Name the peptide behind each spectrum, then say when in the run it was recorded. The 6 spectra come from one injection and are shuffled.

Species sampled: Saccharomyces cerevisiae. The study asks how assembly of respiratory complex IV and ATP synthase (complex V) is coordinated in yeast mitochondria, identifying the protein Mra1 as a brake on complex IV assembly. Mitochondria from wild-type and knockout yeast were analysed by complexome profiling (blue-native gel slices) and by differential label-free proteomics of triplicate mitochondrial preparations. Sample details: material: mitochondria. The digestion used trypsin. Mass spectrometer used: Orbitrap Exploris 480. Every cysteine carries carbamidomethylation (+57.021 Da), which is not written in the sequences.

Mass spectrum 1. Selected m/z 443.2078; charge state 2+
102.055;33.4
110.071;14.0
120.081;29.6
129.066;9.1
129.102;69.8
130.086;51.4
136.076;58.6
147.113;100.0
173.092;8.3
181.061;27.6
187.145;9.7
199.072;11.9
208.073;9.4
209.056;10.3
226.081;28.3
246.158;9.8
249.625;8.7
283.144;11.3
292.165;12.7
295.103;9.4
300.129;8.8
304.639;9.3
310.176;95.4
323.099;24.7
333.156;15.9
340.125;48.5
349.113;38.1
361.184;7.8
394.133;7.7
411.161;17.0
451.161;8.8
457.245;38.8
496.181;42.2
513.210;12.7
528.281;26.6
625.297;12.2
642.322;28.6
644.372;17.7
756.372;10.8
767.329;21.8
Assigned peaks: 147.113 y1 +K, 310.176 y2 +Y, 457.245 y3 +F, 528.281 y4 +A, 642.322 y5 +N, 756.372 y6 +N, 129.102 y1-H2O, 130.086 y1-NH3, 292.165 y2-H2O, 625.297 y5-NH3, 226.081 b2-H2O, 340.125 b3-H2O, 411.161 b4-H2O, 102.055 a1, 300.129 NNA internal, 333.156 NAF internal, 120.081 Imm-F, 136.076 Imm-Y
Peptide call: ENNAFYK - 99%
RT: 47.1 min

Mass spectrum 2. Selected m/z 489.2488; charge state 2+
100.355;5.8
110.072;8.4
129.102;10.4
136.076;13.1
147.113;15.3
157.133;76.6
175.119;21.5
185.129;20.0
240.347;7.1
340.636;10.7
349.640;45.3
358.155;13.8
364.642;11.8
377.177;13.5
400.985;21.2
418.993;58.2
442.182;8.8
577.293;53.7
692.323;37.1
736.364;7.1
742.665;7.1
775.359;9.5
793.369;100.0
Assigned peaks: 175.119 y1 +R, 377.177 y3 +SD, 577.293 y5 +SI, 692.323 y6 +D, 793.369 y7 +T, 185.129 b2 +AL, 775.359 y7-H2O, 157.133 a2
Peptide call: ALTDSISDR - 99%
RT: 60.0 min

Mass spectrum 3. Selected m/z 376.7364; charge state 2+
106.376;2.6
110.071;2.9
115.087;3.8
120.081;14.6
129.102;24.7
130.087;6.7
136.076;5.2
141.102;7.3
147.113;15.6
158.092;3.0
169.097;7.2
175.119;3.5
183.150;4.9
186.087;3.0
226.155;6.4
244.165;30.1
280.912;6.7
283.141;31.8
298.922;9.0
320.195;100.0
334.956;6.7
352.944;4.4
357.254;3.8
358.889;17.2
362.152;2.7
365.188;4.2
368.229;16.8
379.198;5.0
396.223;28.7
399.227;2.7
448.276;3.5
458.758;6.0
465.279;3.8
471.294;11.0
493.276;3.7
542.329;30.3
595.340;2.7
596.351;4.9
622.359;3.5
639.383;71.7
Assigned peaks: 147.113 y1 +K, 244.165 y2 +P, 471.294 y4 +NL, 542.329 y5 +A, 639.383 y6 +P, 320.195 y6(2+), 396.223 b4, 129.102 y1-H2O, 130.087 y1-NH3, 226.155 y2-H2O, 622.359 y6-NH3, 379.198 b4-NH3, 183.150 a2, 368.229 a4, 141.102 PA-CO internal, 158.092 AN-CO internal, 169.097 PA internal, 186.087 AN internal, 283.141 PAN internal, 493.276 PANLP internal
Peptide call: IPANLPK - 99%
RT: 53.8 min

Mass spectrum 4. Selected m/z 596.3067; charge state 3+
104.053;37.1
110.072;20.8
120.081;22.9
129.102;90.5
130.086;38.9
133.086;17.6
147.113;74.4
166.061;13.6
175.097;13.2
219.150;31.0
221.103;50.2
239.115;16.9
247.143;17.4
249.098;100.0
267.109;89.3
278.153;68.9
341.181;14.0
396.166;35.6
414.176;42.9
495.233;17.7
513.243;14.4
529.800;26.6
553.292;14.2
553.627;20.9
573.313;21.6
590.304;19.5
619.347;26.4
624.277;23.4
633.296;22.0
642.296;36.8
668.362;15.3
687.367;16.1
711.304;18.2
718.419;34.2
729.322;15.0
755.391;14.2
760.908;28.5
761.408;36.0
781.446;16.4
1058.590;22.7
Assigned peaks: 147.113 y1 +K, 278.153 y2 +M, 619.347 y5 +DLI, 718.419 y6 +V, 1058.590 y9 +PDK, 529.800 y9(2+), 573.313 y10(2+) +S, 687.367 y12(2+) +VE, 760.908 y13(2+) +F, 553.292 y14(3+) +H, 267.109 b2 +EH, 414.176 b3 +F, 513.243 b4 +V, 642.296 b5 +E, 729.322 b6 +S, 755.391 b13(2+), 129.102 y1-H2O, 130.086 y1-NH3, 249.098 b2-H2O, 396.166 b3-H2O, 495.233 b4-H2O, 624.277 b5-H2O, 711.304 b6-H2O, 633.296 b11-H2O(2+), 239.115 a2, 590.304 parent-H2O(3+), 219.150 FV-CO internal, 247.143 FV internal, 341.181 PDK internal, 668.362 PDKVDL internal, 104.053 Imm-M, 110.072 Imm-H, 120.081 Imm-F, 553.627 y14(3+) iso1, 761.408 y13(2+) iso1
Peptide call: EHFVESPDKVDLIMK - 99%
RT: 91.8 min

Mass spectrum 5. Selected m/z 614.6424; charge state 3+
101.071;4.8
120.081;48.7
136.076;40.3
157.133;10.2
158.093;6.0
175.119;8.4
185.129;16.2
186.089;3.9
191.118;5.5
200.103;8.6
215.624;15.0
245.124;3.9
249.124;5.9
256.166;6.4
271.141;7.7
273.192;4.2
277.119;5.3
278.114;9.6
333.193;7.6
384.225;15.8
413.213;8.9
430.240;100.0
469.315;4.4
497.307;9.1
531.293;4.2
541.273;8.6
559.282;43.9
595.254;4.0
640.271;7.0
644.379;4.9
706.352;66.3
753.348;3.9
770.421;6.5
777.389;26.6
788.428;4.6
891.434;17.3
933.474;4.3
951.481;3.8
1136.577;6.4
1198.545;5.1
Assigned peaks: 175.119 y1 +R, 333.193 y3 +AS, 430.240 y4 +P, 215.624 y4(2+), 559.282 y5 +E, 706.352 y6 +F, 777.389 y7 +A, 891.434 y8 +N, 1198.545 y11 +GSY, 185.129 b2 +LA, 256.166 b3 +A, 384.225 b4 +Q, 497.307 b5 +I, 644.379 b6 +F, 788.428 b8 +GS, 951.481 b9 +Y, 1136.577 b11 +NA, 158.093 y1-NH3, 245.124 y2-NH3, 413.213 y4-NH3, 541.273 y5-H2O, 271.141 y5-H2O(2+), 770.421 b8-H2O, 933.474 b9-H2O, 157.133 a2, 469.315 a5, 186.089 NA internal, 200.103 AQ internal, 249.124 FE-CO internal, 277.119 FE internal, 278.114 YN internal, 101.071 Imm-Q, 120.081 Imm-F, 136.076 Imm-Y
Peptide call: LAAQIFGSYNAFEPASR - 99%
RT: 120.8 min

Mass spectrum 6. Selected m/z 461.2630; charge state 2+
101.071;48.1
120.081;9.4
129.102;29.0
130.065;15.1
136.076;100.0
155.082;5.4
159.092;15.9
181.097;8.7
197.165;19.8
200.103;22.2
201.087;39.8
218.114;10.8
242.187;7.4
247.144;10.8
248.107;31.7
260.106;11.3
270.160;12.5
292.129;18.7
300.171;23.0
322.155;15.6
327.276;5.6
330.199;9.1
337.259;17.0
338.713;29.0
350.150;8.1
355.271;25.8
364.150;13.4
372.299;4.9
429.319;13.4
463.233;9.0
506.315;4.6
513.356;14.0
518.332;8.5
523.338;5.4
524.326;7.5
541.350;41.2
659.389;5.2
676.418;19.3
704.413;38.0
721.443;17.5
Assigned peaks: 218.114 y2 +QA, 242.187 b2 +KL, 355.271 b3 +L, 541.350 b4 +W, 704.413 b5 +Y, 200.103 y2-H2O, 201.087 y2-NH3, 364.150 y3-NH3, 337.259 b3-H2O, 523.338 b4-H2O, 524.326 b4-NH3, 327.276 a3, 513.356 a4, 676.418 a5, 292.129 YQ internal, 300.171 LW internal, 322.155 WY-CO internal, 350.150 WY internal, 463.233 LWY internal, 101.071 Imm-Q, 136.076 Imm-Y, 159.092 Imm-W
Peptide call: KLLWYQA - 95%
RT: 100.8 min